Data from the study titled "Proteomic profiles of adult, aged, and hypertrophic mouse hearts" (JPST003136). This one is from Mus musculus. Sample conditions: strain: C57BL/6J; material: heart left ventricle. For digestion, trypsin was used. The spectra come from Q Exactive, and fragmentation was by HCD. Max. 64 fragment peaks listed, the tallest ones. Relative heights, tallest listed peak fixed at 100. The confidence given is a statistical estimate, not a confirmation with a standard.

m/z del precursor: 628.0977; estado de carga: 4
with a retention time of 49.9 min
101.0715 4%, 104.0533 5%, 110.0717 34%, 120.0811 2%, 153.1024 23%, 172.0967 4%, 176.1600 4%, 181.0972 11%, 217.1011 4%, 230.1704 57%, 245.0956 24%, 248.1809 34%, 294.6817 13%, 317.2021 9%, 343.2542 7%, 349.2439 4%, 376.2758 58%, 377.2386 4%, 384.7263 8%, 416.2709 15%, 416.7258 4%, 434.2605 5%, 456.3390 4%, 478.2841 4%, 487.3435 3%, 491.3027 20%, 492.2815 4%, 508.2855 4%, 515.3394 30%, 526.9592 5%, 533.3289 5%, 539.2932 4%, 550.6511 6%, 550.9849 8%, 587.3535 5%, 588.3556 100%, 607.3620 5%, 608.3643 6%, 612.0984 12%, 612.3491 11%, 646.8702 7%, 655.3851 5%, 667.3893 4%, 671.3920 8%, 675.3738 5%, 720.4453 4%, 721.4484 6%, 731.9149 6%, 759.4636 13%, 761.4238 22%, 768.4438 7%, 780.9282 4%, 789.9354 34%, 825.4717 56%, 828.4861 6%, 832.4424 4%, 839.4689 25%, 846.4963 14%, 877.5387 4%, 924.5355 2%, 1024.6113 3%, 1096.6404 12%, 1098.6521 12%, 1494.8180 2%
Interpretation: (tmt)-SVVLMSHLGRPDGVPM(ox)PDK(tmt) (prob. 99%)
Mods: a TMT 6/10/11-plex tag on the N-terminus, oxidation on M16 and a TMT 6/10/11-plex tag on K19
Molecular formula: C104[13C]8H187N27[15N]2O31S2
Matched intensity: 69%
From protein: Phosphoglycerate kinase 1 (Pgk1, P09411)
Precursor neutral mass: 2508.362 Da
Annotated peaks: 376.2758 [y1]; 491.3027 [y2]; 588.3556 [y3]; 294.6817 [y3++]; 832.4424 [y5]; 416.7258 [y5++]; 317.2021 [b1]; 416.2709 [b2]; 515.3394 [b3]; 759.4636 [b5]; 846.4963 [b6]; 492.2815 [b7++]; 1096.6404 [b8]; 655.3851 [b10++]; 761.4238 [b12++]; 789.9354 [b13++]; 526.9592 [b13+++]; 839.4689 [b14++]; 671.3920 [y4-CH4SO]; 768.4438 [y5-CH4SO]; 384.7263 [y5-CH4SO++]; 924.5355 [y7-CH4SO]; 828.4861 [b6-H2O]; 646.8702 [b10-NH3++]; 780.9282 [b13-H2O++]; 487.3435 [a3]; 612.0984 [precursor-CH4SO++++]; 217.1011 [internal-PM(ox)-CO]; 245.0956 [internal-PM(ox)]; 104.0533 [imm(M)]; 110.0717 [imm(H)]; 230.1704 [intact tag]; 612.3491 [precursor-CH4SO++++ isotope]